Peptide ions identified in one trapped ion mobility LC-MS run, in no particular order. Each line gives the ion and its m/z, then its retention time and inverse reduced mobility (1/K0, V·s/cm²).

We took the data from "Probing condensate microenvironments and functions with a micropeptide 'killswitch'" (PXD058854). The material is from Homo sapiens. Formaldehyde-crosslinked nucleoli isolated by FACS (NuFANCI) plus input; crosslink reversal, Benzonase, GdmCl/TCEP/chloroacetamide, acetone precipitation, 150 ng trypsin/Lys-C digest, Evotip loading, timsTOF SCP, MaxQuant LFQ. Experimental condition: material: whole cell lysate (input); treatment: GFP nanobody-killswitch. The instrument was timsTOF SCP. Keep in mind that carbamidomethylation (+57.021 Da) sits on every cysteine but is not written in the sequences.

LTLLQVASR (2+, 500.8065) RT 37.3 min; 1/K0 = 0.831
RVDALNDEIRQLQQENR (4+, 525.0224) RT 32.4 min; 1/K0 = 0.771
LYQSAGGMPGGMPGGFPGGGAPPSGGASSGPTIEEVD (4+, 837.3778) RT 45.8 min; 1/K0 = 1.111
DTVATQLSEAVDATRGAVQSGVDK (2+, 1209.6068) RT 45.2 min; 1/K0 = 1.381
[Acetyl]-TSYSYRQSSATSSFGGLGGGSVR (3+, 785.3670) RT 33.7 min; 1/K0 = 1.067
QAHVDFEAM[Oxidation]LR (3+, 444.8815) RT 36.7 min; 1/K0 = 0.763
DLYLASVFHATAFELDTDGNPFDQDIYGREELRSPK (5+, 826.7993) RT 59.7 min; 1/K0 = 1.025
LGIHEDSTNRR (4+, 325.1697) RT 11.7 min; 1/K0 = 0.684
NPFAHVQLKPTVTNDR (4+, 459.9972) RT 28.2 min; 1/K0 = 0.802
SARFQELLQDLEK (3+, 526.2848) RT 44.6 min; 1/K0 = 0.773